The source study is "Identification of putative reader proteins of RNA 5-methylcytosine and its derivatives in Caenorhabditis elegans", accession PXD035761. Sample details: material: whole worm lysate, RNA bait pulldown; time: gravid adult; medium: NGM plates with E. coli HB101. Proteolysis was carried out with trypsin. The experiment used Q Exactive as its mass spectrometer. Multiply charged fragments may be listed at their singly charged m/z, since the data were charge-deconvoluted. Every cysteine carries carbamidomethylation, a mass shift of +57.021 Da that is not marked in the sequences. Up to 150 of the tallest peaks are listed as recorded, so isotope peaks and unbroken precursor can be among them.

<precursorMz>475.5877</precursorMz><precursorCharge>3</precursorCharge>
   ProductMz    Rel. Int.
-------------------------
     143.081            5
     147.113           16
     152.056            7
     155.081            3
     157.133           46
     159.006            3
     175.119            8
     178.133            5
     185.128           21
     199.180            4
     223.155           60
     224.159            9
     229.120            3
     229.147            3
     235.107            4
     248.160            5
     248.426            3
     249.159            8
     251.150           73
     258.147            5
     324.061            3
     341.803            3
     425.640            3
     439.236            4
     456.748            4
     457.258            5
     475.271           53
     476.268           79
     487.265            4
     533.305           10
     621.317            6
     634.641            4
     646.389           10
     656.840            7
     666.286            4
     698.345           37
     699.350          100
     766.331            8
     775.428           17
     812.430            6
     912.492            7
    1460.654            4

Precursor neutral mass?
From (m/z − 1.00728) × 3 we get 1423.741 Da.

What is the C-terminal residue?
Arginine [R].

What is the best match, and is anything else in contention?
LAAEQHEITISGR
Confidence: 99%

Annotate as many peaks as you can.
157.13 is a(2), 185.13 is b(2), 775.43 is y(7), 533.31 is y(5), 646.39 is y(6), 175.12 is y(1), 912.49 is y(8), 258.15 is y(5)-H2O++, 456.75 is y(8)++

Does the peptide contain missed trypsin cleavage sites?
Missed sites: 0.